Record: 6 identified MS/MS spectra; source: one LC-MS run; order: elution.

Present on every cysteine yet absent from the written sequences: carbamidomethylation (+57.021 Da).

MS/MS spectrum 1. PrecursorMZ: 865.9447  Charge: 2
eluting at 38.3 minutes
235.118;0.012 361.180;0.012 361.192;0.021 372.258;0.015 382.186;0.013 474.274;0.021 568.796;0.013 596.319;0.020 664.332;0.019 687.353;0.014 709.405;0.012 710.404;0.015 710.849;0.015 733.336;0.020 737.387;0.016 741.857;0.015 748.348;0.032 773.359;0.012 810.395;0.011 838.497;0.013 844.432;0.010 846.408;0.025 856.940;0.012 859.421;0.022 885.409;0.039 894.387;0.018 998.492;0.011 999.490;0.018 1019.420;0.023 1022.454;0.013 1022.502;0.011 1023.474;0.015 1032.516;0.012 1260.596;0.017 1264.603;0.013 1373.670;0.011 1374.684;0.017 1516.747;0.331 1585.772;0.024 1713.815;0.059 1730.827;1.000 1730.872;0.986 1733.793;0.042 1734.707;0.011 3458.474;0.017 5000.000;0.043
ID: TLPHFIKDDYGPEAK
Estimated probability: 90%
Precursor mass error: +4.2 ppm | Order taken from the database: T1-L2, P3-F5, Y10-K15
Annotation: 664.332 (y6) | 894.387 (y8) | 1516.747 (y13) | 596.319 (b5) | 709.405 (b6) | 856.940 (parent-H2O++) | 1730.872 (parent)
Probably co-isolated: TFFAEHLHSDEEIR (2+), giving 733.336 (b6) | 748.348 (y6) | 885.409 (y7) | 998.492 (y8) | 1264.603 (y10)

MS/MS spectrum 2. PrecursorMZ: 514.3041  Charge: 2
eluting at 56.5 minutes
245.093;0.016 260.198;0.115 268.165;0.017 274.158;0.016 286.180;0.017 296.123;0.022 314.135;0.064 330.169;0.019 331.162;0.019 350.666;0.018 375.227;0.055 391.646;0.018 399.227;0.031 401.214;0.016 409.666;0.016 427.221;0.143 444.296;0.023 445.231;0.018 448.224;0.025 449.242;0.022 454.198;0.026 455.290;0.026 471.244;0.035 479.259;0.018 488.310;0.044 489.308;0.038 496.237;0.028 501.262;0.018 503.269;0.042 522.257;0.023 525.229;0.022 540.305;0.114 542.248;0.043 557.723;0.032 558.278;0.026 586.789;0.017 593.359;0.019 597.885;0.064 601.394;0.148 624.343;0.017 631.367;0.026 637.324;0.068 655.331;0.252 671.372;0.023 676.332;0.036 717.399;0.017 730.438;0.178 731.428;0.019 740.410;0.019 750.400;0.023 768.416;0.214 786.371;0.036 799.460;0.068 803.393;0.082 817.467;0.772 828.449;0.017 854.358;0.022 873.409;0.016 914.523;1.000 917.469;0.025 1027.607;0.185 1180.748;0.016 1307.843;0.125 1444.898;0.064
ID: LPSELIDLK
Estimated probability: 99%
Precursor mass error: -2.4 ppm | Order taken from the database: L8-K9
Annotation: 260.198 (y2) | 375.227 (y3) | 488.310 (y4) | 601.394 (y5) | 730.438 (y6) | 817.467 (y7) | 914.523 (y8) | 427.221 (b4) | 540.305 (b5) | 768.416 (b7) | 799.460 (y7-H2O) | 750.400 (b7-H2O) | 399.227 (a4) | 1027.607 (parent) | 296.123 (PSE-H2O internal) | 314.135 (PSE internal) | 330.169 (SEL internal) | 455.290 (LIDL internal) | 471.244 (ELID internal) | 655.331 (PSELID internal)

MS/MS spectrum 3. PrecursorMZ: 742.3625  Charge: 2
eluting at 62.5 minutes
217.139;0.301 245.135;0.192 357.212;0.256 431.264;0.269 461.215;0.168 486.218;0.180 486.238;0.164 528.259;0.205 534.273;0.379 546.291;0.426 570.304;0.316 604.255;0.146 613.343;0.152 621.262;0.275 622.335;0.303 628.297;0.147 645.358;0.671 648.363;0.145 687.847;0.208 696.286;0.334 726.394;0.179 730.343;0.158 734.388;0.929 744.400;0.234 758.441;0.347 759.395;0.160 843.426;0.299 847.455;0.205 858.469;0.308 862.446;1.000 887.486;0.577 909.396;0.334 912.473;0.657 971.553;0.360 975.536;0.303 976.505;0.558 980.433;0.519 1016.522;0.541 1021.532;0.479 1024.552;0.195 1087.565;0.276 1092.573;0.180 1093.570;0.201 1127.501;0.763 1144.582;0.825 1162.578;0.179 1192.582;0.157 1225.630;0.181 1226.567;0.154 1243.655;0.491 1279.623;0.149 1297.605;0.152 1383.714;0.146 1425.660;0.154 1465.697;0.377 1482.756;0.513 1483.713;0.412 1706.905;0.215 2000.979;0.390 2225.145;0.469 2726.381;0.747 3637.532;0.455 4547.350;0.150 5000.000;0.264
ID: GFSGCIQSIMIDR
Estimated probability: 90%
Precursor mass error: +9.8 ppm | Order taken from the database: G1-F2, G4-C5, S8-I9, M10-R13
Annotation: 534.273 (y4) | 734.388 (y6) | 862.446 (y7) | 975.536 (y8) | 1192.582 (y10) | 1279.623 (y11) | 604.255 (b6-H2O) | 1483.713 (parent)

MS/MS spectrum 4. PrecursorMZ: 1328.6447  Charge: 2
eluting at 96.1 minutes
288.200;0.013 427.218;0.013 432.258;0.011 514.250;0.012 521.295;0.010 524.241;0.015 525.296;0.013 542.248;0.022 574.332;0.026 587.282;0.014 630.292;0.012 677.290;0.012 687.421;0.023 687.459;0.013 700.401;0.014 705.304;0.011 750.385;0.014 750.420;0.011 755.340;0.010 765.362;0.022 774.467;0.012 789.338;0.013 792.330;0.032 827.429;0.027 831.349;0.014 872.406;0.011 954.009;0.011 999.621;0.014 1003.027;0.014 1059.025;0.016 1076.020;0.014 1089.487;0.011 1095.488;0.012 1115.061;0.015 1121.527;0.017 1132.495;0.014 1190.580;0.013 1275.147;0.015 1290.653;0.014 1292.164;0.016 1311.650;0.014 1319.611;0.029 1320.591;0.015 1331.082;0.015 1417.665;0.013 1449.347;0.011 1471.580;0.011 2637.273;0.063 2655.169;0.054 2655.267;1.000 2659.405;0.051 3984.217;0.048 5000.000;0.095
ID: DPESIYSFCLNSMNPTLLAAGLSR
Estimated probability: 90%
Precursor mass error: +2.8 ppm | Order taken from the database: D1-I5, F8-L17, G21-R24
Annotation: 432.258 (y4) | 574.332 (y6) | 687.421 (y7) | 542.248 (b5) | 705.304 (b6) | 792.330 (b7) | 524.241 (b5-H2O) | 514.250 (a5) | 1319.611 (parent-H2O++)

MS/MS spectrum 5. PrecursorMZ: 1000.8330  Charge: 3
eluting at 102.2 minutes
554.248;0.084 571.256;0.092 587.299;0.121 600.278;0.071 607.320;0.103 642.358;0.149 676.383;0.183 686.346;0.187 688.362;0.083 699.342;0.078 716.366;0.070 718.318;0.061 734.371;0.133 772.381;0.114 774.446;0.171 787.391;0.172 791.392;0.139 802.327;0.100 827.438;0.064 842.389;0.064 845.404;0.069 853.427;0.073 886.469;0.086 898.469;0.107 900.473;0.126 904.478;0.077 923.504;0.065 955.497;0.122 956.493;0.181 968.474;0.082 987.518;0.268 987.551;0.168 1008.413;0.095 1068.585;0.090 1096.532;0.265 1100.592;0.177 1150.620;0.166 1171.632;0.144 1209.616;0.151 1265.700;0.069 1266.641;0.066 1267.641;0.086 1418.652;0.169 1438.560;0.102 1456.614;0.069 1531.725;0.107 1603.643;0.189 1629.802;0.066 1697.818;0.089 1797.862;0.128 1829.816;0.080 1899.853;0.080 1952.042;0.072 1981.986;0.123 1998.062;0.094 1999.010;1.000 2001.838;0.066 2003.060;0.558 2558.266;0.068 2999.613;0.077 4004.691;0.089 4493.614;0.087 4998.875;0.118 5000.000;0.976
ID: TFDTDGSGNIDFGEFLIAISITAQQDPK
Estimated probability: 90%
Precursor mass error: +12.4 ppm | From protein: EF-hand domain-containing protein (BJG266_LOCUS30950, A0A815GY26) | Order taken from the database: T1-I10, D11-F15, A23-K28
Annotation: 686.346 (y6) | 787.391 (y7) | 900.473 (y8) | 987.518 (y9) | 1100.592 (y10) | 1171.632 (y11) | 1008.413 (b10) | 1603.643 (b15) | 1829.816 (b17) | 1438.560 (b14-H2O)

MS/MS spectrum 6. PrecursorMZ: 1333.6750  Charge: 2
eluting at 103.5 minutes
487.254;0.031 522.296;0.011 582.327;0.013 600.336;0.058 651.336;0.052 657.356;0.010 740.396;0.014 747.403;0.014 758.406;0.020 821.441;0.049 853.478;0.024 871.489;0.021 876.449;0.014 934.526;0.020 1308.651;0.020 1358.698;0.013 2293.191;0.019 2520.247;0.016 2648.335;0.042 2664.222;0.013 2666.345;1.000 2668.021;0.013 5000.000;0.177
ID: TGSQLIGTICDLVCDVVGIEEFIK
Estimated probability: 90%
Precursor mass error: +0.4 ppm | Order taken from the database: T1-Q4, C10-V13, C14-V16, V17-I23
Annotation: 934.526 (y8) | 1308.651 (y11) | 2293.191 (y20) | 487.254 (b5) | 600.336 (b6) | 657.356 (b7) | 758.406 (b8) | 871.489 (b9) | 1358.698 (b13) | 2520.247 (b23) | 582.327 (b6-H2O) | 740.396 (b8-H2O) | 853.478 (b9-H2O) | 2666.345 (parent)

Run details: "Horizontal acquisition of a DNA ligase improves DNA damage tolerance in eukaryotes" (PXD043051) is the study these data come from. Taxon: Adineta vaga. Digest: trypsin. Instrument of acquisition: timsTOF Pro.